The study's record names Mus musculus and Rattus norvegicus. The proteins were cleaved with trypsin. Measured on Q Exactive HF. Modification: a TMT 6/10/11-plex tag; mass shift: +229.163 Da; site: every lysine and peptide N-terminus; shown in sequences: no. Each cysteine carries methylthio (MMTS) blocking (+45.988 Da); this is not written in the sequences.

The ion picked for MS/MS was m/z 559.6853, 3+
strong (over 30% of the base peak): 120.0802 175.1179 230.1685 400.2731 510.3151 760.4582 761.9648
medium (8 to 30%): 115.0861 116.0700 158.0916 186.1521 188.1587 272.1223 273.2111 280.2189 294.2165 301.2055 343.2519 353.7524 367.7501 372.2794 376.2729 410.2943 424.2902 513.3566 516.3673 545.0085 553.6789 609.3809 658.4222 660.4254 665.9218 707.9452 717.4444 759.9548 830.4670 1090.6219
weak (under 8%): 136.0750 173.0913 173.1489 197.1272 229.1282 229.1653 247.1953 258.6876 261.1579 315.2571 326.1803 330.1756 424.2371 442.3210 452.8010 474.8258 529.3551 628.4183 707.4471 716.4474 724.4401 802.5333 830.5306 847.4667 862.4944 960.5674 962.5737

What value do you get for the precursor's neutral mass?
That works out to 1676.034 Da: (m/z − 1.00728) × 3.

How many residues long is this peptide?
Number of residues: 11.

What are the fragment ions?
120.0802 immonium F | 158.0916 y1-NH3 | 175.1179 y1 | 229.1282 y2-NH3 | 230.1685 tag ion | 272.1223 internal-GDV | 294.2165 b1(2+) | 330.1756 y3-NH3 | 367.7501 b2(2+) | 424.2902 b3(2+) | 452.8010 b4(2+) | 510.3151 b5(2+) | 553.6789 precursor-H2O(3+) | 609.3809 b7(2+) | 658.4222 y6 | 665.9218 b8(2+) | 707.4471 b9-H2O(2+) | 716.4474 b9(2+) | 830.4670 y8 | 1090.6219 y10

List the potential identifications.
KFLGDVVLTAR
Conf.: 0.99

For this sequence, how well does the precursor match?
That is an error of -3.0 ppm, since the calculated m/z is 559.6870.

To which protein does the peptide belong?
Carbonyl reductase [NADPH] 1 (Cbr1, P47727, Rattus norvegicus), residues 28 to 38; the same sequence is also encoded elsewhere (other genes: 2).

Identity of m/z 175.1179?
The annotation at m/z 175.1179 is y1, which stands for the last residue (R), charge 1+.

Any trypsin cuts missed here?
Total missed: 1 (after K1).